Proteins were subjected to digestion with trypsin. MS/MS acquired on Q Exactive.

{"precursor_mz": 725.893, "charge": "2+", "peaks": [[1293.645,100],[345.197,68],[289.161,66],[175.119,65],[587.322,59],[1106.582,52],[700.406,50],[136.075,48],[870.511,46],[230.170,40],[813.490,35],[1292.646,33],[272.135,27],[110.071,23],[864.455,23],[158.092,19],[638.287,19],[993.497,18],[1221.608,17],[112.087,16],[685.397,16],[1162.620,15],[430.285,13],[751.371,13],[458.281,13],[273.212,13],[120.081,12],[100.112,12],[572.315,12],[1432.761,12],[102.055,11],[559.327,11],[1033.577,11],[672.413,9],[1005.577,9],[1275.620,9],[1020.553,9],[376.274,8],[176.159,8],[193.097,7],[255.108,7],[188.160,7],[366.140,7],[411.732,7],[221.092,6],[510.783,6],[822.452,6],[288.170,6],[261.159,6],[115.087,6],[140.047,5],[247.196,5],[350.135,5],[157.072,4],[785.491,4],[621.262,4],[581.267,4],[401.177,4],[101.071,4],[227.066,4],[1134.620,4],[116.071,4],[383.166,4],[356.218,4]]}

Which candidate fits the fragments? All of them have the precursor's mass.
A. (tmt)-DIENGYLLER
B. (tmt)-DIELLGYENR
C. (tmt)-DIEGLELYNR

B - (tmt)-DIELLGYENR. Matching the b and y ions to the spectrum gives 7 for A, 16 for B and 9 for C.

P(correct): 99%
What each peak is: imm E at 102.055, imm R-NH3 at 112.087, imm Y at 136.075, y1-NH3 at 158.092, y1 at 175.119, internal-GY-CO at 193.097, internal-GY at 221.092, intact tag at 230.170, y2-NH3 at 272.135, y2 at 289.161, b1 at 345.197, internal-GYE at 350.135, internal-IEL at 356.218, y3-NH3 at 401.177, a2 at 430.285, b2 at 458.281, a3 at 559.327, y4 at 581.267, b3 at 587.322, y5-NH3 at 621.262, y5 at 638.287, a4 at 672.413, b4 at 700.406, y6 at 751.371, a5 at 785.491, b5 at 813.490, y7 at 864.455, b6 at 870.511, y8 at 993.497, a7 at 1005.577, b7 at 1033.577, y9 at 1106.582, a8 at 1134.620, b8 at 1162.620